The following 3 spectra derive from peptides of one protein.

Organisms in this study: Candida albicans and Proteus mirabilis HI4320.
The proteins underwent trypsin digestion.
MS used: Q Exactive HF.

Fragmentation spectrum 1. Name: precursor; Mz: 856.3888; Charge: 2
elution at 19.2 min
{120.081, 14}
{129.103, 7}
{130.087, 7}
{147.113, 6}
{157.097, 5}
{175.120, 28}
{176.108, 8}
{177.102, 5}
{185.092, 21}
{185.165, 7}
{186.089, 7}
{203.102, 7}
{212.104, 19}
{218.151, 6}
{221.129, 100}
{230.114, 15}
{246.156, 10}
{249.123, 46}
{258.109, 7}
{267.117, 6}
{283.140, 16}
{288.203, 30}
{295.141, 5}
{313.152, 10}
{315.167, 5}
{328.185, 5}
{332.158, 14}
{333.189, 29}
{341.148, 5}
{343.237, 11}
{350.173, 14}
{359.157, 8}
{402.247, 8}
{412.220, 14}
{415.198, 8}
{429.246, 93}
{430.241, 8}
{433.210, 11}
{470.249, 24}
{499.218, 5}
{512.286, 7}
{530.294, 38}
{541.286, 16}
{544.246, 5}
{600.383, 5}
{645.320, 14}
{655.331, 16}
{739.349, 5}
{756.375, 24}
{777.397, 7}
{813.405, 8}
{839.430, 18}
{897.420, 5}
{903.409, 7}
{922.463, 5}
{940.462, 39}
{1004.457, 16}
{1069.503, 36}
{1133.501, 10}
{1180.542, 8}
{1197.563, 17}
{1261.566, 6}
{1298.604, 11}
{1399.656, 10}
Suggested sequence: TFTTQETM(+15.99)TNAHSAR, high, 99%
Annotated peaks: 120.081 -> immonium F | 175.120 -> y1 | 221.129 -> a2 | 246.156 -> y2 | 249.123 -> b2 | 332.158 -> b3-H2O | 333.189 -> y3 | 341.148 -> int. TQE-H2O | 350.173 -> b3 | 359.157 -> int. TQE | 433.210 -> b4-H2O | 470.249 -> y4 | 541.286 -> y5 | 655.331 -> y6 | 739.349 -> y7-NH3 | 756.375 -> y7 | 903.409 -> y8 | 940.462 -> y9-CH4SO | 1004.457 -> y9 | 1069.503 -> y10-CH4SO | 1133.501 -> y10 | 1197.563 -> y11-CH4SO | 1261.566 -> y11 | 1298.604 -> y12-CH4SO | 1399.656 -> y13-CH4SO

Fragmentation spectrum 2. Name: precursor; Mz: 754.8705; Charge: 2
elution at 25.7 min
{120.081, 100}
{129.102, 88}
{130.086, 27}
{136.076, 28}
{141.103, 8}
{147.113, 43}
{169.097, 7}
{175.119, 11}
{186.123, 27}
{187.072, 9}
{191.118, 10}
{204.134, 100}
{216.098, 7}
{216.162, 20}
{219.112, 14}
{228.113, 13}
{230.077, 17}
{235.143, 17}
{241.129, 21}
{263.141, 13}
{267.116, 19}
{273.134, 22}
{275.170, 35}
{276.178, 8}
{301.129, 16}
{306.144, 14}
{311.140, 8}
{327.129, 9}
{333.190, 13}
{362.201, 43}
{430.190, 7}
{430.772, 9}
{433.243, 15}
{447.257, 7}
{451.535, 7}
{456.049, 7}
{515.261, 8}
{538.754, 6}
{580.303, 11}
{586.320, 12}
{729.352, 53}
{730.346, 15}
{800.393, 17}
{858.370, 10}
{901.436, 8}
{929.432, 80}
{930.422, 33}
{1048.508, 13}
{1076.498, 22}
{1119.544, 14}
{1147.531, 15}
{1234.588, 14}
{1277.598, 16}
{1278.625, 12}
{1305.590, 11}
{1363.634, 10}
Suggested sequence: TREQVDAEFASAGK, high, 99%
Annotated peaks: 120.081 -> immonium F | 129.102 -> y1-H2O | 130.086 -> y1-NH3 | 147.113 -> y1 | 186.123 -> y2-H2O | 187.072 -> int. DA | 191.118 -> int. FA-CO | 204.134 -> y2 | 216.098 -> int. SAG | 219.112 -> int. FA | 241.129 -> b2-NH3 | 275.170 -> y3 | 306.144 -> int. FAS | 362.201 -> y4 | 433.243 -> y5 | 515.261 -> b4 | 538.754 -> b9^2 | 580.303 -> y6 | 729.352 -> b6 | 800.393 -> b7 | 901.436 -> a8 | 929.432 -> b8 | 1048.508 -> a9 | 1076.498 -> b9 | 1119.544 -> a10 | 1147.531 -> b10 | 1234.588 -> b11 | 1305.590 -> b12

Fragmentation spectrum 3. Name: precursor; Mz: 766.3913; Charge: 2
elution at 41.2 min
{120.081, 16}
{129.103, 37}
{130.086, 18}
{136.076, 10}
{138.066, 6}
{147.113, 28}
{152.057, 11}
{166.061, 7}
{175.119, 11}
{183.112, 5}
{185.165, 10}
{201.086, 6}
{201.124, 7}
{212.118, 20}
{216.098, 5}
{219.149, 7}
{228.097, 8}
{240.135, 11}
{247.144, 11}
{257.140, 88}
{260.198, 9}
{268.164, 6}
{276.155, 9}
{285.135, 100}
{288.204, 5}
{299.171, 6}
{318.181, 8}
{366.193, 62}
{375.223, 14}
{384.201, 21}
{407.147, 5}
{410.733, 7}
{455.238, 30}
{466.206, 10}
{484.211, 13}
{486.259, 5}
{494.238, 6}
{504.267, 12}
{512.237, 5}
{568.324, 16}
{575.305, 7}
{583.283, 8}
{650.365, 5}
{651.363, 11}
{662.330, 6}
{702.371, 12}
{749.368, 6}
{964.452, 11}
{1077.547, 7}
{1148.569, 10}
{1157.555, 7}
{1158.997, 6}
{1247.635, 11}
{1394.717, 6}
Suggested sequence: HFVALSTNSAEVEK, high, 99%
Annotated peaks: 120.081 -> immonium F | 129.103 -> y1-H2O | 130.086 -> y1-NH3 | 147.113 -> y1 | 183.112 -> int. LS-H2O | 201.086 -> int. AE | 201.124 -> int. LS | 216.098 -> int. TN | 219.149 -> int. FV-CO | 247.144 -> int. FV | 257.140 -> a2 | 276.155 -> y2 | 285.135 -> b2 | 318.181 -> int. FVA | 366.193 -> b3-H2O | 375.223 -> y3 | 384.201 -> b3 | 455.238 -> b4 | 486.259 -> y4-H2O | 504.267 -> y4 | 568.324 -> b5 | 575.305 -> y5 | 662.330 -> y6 | 964.452 -> y9 | 1077.547 -> y10 | 1148.569 -> y11 | 1157.555 -> b11 | 1247.635 -> y12 | 1394.717 -> y13

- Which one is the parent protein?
  Glucose-6-phosphate isomerase (pgi, B4EYR8, Proteus mirabilis).

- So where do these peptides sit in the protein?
  TFTTQETMTNAHSAR (209-223), HFVALSTNSAEVEK (239-252), TREQVDAEFASAGK (436-449).

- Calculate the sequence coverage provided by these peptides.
  43 of 548 residues (8%).